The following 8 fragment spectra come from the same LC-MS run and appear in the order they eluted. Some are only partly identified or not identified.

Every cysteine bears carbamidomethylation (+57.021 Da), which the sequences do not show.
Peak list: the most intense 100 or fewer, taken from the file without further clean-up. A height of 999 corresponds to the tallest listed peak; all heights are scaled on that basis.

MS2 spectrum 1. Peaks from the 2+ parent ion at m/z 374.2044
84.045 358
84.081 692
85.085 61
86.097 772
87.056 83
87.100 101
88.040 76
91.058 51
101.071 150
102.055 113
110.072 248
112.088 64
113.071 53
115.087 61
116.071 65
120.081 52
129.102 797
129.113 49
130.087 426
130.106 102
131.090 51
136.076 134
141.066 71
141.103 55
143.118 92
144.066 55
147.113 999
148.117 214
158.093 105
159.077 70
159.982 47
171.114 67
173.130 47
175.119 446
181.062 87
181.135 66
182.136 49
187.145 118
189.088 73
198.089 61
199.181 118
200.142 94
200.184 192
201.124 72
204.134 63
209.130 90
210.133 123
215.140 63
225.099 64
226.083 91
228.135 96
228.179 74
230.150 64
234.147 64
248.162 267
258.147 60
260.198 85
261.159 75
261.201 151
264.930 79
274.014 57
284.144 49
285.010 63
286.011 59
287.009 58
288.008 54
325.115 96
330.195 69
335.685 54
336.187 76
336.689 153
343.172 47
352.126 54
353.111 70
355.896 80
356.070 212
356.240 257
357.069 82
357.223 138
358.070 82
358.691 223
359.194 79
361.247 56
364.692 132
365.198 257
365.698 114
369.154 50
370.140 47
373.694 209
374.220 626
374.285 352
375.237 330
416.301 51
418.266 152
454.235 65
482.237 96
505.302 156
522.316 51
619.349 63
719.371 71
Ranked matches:
1. QNSGLTK | 98%
Cleavages seen: 6 of 6; Neutral mass: 746.394 Da
Annotation: imm(Q-NH3) (84.045) | imm(K-NH3) (84.081) | imm(K-NH3) isotope (85.085) | imm(L/I) (86.097) | imm(N) (87.056) | imm(L/I) isotope (87.100) | a1 (101.071) | y1-H2O (129.102) | y1-NH3 (130.087) | y1-H2O isotope (130.106) | y1-NH3 isotope (131.090) | y1 (147.113) | y1 isotope (148.117) | y4-NH3²⁺ (201.124) | b2-H2O (225.099) | b2-NH3 (226.083) | y2-H2O (230.150) | y2 (248.162) | internal-SGL (258.147) | internal-SGLT (359.194) | y3 (361.247) | parent-H2O²⁺ (365.198) | parent-H2O²⁺ isotope (365.698) | b4-H2O (369.154) | b4-NH3 (370.140) | y4 (418.266) | b5-H2O (482.237) | y5 (505.302) | y6 (619.349)

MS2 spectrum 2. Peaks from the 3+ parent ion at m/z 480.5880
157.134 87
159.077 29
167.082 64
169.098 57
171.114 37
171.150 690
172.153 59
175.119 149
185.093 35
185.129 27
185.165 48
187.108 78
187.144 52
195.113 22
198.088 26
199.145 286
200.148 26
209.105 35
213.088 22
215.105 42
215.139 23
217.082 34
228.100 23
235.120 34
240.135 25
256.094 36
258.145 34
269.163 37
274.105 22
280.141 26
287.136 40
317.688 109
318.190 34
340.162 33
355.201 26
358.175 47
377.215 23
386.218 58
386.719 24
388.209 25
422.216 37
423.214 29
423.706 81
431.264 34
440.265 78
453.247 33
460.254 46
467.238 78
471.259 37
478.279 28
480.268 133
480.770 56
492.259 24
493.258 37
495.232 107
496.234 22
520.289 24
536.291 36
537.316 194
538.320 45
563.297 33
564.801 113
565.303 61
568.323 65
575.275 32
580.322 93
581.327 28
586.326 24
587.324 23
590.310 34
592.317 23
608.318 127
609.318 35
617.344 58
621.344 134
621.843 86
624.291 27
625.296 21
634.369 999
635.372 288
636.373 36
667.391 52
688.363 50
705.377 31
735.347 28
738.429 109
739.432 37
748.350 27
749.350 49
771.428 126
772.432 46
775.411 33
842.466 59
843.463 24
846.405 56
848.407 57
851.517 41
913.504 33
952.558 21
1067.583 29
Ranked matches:
1. VDGTDTLAVHNAVK | 90%
Cleavages seen: 8 of 13; Neutral mass: 1438.742 Da
Annotation: a2 (187.108) | b2 (215.105) | y4 (431.264) | y5 (568.323) | y6 (667.391) | y7 (738.429) | y7 isotope (739.432) | y8 (851.517) | y9 (952.558) | y10 (1067.583)
Apparently also in the isolation window: VVLGSAAAHPPPPAR, charge 3, m/z 480.61; its peaks: y1 (175.119) | b2 (199.145) | y4 (440.265) | y5 (537.316) | y6 (634.369) | y7 (771.428) | y8 (842.466) | y9 (913.504)

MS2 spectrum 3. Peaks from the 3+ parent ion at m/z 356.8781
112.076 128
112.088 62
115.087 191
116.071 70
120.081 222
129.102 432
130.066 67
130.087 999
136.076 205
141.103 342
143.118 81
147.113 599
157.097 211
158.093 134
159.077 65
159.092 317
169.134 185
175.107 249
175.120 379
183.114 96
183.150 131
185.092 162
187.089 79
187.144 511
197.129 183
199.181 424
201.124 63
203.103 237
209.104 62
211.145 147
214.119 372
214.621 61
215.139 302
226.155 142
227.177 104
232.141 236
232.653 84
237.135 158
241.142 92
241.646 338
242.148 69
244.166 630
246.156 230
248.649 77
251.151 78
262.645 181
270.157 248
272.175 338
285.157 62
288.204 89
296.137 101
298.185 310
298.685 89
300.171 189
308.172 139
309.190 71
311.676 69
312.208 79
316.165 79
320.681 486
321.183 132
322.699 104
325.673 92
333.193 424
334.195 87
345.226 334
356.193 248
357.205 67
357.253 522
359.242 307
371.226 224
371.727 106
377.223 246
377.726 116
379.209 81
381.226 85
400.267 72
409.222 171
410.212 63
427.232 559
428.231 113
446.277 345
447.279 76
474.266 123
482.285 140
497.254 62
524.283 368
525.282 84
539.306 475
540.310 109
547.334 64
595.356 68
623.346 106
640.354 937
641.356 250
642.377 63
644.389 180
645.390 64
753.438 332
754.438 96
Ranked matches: unassigned
Neutral mass: 1067.612 Da

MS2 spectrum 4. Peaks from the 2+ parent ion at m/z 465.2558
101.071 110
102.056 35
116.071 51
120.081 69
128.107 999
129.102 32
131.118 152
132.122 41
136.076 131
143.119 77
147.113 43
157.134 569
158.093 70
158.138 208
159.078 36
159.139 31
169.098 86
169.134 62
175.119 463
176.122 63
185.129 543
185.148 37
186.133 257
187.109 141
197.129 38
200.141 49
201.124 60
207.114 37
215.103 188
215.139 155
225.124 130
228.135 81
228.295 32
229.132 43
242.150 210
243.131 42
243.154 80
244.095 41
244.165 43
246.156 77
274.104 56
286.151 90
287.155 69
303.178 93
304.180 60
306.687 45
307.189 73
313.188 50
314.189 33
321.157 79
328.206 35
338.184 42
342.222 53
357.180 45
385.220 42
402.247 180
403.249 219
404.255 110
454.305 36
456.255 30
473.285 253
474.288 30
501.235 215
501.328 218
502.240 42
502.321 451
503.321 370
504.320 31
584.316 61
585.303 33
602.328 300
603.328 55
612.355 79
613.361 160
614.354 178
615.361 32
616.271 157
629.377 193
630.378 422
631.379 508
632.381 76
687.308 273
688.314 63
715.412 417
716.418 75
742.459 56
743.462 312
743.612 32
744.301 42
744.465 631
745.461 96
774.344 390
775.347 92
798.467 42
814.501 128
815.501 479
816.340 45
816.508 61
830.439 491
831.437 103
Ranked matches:
1. VDLENIAR | 99%
Cleavages seen: 6 of 7; Neutral mass: 928.497 Da
Annotation: imm(E) (102.056) | y1-NH3 (158.093) | y1 (175.119) | y1 isotope (176.122) | a2 (187.109) | b2 (215.103) | y2-NH3 (229.132) | y2 (246.156) | parent-H2O²⁺ (456.255) | y4 (473.285) | y4 isotope (474.288) | y5-H2O (584.316) | y5-NH3 (585.303) | y5 (602.328) | y5 isotope (603.328) | y6 (715.412) | y6 isotope (716.418) | y7 (830.439) | y7 isotope (831.437)

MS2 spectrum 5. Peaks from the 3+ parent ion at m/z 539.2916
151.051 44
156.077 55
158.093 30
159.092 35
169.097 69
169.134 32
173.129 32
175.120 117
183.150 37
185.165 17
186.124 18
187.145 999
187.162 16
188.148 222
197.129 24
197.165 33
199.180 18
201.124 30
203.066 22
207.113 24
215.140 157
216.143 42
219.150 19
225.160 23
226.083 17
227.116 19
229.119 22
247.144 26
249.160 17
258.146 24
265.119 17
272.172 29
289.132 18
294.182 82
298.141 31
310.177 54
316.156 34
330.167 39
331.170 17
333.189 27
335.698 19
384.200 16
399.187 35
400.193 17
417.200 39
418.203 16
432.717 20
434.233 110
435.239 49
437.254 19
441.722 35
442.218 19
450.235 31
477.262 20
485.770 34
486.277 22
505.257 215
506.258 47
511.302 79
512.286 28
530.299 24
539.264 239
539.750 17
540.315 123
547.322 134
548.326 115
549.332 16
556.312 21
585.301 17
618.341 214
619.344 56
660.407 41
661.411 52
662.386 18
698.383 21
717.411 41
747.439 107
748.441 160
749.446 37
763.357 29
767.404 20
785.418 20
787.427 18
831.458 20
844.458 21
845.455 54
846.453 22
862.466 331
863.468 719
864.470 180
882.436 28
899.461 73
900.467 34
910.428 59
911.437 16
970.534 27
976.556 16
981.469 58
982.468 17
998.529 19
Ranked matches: none found
Neutral mass: 1614.853 Da

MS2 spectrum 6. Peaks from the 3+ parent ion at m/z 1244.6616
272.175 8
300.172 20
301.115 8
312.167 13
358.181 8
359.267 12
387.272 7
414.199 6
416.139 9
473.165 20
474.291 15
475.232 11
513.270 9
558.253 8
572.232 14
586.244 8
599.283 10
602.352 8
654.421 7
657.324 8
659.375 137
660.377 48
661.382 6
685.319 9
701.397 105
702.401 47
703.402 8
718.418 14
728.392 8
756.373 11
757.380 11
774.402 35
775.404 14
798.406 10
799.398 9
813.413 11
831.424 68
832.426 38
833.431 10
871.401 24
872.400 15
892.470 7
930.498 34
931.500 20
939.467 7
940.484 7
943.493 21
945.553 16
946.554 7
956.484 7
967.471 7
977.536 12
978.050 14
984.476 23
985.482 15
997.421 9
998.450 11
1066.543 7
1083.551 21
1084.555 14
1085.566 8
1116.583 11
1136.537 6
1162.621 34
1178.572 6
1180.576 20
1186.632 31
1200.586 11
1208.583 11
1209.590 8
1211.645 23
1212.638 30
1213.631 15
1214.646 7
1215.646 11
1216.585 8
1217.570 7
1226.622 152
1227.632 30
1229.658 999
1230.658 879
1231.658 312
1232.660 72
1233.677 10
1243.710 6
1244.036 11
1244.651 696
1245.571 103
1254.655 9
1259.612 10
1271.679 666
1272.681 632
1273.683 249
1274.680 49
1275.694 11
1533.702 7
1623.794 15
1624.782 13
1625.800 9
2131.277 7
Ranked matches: unknown
Neutral mass: 3730.963 Da

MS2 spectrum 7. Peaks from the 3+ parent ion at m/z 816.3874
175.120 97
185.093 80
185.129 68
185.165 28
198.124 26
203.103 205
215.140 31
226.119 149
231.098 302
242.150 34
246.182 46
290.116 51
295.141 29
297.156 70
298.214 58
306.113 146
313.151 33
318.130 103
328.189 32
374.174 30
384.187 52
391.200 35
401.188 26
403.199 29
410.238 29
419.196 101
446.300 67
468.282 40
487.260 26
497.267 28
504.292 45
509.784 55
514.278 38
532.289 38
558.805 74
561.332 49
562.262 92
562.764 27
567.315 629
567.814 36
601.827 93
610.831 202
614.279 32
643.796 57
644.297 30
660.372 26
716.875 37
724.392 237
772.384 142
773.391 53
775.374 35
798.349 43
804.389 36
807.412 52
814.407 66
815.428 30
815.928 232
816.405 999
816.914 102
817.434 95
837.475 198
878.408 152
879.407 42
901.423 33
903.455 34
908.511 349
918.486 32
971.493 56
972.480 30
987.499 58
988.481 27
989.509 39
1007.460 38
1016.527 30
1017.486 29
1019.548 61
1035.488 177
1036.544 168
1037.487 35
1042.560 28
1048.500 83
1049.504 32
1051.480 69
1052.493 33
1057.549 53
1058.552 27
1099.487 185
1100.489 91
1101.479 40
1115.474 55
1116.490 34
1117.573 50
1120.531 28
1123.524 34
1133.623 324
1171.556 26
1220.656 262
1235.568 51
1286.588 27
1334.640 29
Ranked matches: no confident match
Neutral mass: 2446.140 Da

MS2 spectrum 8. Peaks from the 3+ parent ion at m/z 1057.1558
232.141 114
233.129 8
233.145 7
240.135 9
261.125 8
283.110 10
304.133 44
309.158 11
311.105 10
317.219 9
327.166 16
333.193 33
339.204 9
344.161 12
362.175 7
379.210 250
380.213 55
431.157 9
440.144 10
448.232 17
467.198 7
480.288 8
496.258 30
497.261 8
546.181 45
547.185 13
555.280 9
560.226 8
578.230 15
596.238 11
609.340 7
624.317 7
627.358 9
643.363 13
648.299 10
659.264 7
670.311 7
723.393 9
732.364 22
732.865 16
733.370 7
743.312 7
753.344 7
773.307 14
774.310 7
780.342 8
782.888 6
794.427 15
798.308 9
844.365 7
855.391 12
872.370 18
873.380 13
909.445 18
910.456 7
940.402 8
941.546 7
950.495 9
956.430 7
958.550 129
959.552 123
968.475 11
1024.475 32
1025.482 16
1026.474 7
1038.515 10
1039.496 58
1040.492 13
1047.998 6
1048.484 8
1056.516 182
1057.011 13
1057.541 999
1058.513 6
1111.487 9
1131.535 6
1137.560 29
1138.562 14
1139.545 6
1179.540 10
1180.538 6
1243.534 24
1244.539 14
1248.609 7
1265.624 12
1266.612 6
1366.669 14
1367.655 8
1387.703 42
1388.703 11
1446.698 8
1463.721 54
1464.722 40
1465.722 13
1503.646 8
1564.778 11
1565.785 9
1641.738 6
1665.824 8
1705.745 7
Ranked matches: unassigned
Neutral mass: 3168.446 Da

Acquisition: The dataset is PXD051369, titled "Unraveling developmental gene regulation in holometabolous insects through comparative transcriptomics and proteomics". Biological source: Bombyx mori. Proteins were proteolysed with trypsin. How were the spectra acquired? On Orbitrap Exploris 480, using HCD.